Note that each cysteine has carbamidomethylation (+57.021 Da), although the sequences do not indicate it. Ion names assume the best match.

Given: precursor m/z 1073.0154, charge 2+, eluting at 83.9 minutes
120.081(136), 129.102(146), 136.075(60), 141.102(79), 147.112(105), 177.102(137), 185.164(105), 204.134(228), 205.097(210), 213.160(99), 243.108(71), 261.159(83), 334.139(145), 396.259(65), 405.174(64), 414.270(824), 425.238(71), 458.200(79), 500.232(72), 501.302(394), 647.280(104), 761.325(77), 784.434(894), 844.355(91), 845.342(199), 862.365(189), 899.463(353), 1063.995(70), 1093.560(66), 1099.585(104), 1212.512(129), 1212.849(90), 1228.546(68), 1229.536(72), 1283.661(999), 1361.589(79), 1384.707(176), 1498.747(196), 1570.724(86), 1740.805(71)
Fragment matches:
- 147.11: y1 +K
- 204.13: y2 +G
- 414.27: y4 +PL
- 501.30: y5 +S
- 784.43: y7 +PW
- 899.46: y8 +D
- 1099.59: y10 +SI
- 1283.66: y12 +PS
- 1384.71: y13 +T
- 1498.75: y14 +N
- 205.10: b2 +GF
- 334.14: b3 +E
- 405.17: b4 +A
- 647.28: b7 +GGQ
- 761.33: b8 +N
- 862.37: b9 +T
- 1361.59: b14
- 129.10: y1-H2O
- 396.26: y4-H2O
- 844.36: b9-H2O
- 845.34: b9-NH3
- 1228.55: b13-H2O
- 1229.54: b13-NH3
- 177.10: a2
- 243.11: int(QN)
- 500.23: int(PSSID)
- 120.08: imm(F)
ID: GFEAGGQNTPSSIDPWSPLGK (99%)
Elemental formula: C95H141N25O32
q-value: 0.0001

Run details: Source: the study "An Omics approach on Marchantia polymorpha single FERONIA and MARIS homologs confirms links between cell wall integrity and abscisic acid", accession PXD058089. The sample was obtained from Marchantia polymorpha. Sample details: run type: fraction series; material: thallus with rhizoids; pooled conditions: Tak-1, Tak-2, Mpfer-1, Mpmri-1; extract: strong cation exchange fractionation; fraction: SCX fraction 7. The proteins were cleaved with trypsin. The fragmentation method was HCD, and the measurements were made on Q Exactive Plus.